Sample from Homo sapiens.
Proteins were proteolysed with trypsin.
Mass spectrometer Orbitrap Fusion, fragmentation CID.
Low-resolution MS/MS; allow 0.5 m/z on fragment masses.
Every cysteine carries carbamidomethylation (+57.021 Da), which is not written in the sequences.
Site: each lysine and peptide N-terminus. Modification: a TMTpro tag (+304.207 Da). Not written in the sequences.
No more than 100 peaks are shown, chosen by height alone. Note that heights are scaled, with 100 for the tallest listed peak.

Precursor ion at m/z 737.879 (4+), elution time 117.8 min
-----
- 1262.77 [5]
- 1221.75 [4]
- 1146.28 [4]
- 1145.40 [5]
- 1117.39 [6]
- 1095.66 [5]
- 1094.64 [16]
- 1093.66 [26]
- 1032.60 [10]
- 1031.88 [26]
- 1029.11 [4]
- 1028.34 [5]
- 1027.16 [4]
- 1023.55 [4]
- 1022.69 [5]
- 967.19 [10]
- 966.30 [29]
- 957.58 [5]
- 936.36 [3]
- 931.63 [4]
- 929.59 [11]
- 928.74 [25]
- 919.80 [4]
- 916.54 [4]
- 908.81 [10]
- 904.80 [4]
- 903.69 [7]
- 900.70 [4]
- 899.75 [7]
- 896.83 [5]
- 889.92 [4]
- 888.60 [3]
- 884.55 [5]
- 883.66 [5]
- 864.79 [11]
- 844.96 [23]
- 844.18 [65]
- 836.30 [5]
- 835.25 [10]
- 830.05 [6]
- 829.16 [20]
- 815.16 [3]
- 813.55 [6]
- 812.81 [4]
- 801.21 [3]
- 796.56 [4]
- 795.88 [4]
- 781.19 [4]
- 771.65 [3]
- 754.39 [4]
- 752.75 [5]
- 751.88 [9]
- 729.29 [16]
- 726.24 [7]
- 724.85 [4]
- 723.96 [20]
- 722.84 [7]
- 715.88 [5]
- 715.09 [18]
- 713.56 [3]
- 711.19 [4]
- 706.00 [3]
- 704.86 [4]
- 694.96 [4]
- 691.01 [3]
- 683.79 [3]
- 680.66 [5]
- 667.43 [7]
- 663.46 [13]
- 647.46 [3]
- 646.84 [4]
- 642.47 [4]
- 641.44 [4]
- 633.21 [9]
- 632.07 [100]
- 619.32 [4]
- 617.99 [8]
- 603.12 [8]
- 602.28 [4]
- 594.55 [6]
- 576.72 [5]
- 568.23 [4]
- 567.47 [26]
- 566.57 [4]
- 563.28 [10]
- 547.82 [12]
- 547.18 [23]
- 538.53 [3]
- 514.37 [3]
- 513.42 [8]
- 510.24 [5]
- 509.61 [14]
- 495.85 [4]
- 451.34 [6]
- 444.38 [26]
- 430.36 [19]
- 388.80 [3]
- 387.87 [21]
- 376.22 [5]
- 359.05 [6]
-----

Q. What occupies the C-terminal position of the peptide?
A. Arginine, symbol R.

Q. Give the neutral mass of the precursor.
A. It is 2947.487 Da, since (m/z − 1.00728) × 4 gives that value.

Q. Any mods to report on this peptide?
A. No.

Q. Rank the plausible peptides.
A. AHFGGIMDEPSPLAQPLELNQHSR, 0.99

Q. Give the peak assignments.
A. y5 641.44, y6 754.39, y9 1093.66, y10 1221.75, y13^2+ 751.88, y15^2+ 844.18, y15^3+ 563.28, y16^2+ 908.81, y17^2+ 966.30, y18^2+ 1031.88, b1 376.22, b2 513.42, b5^2+ 387.87, b6^2+ 444.38, b8^2+ 567.47, b9^2+ 632.07, b11^2+ 723.96, b13^2+ 829.16, b14^2+ 864.79, b15^2+ 928.74, b2 M+1 514.37, y9 M+1 1094.64

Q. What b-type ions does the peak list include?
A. b1, b2, b5, b6, b8, b9, b11, b13, b14 and b15.

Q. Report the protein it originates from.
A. Isoform 4 of Acetyl-CoA carboxylase 1 (ACACA, Q13085-4), residues 32 to 55.

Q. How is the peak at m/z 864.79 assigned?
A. That peak, m/z 864.79, is b14^2+: the first 14 residues (AHFGGIMDEPSPLA), charge 2+.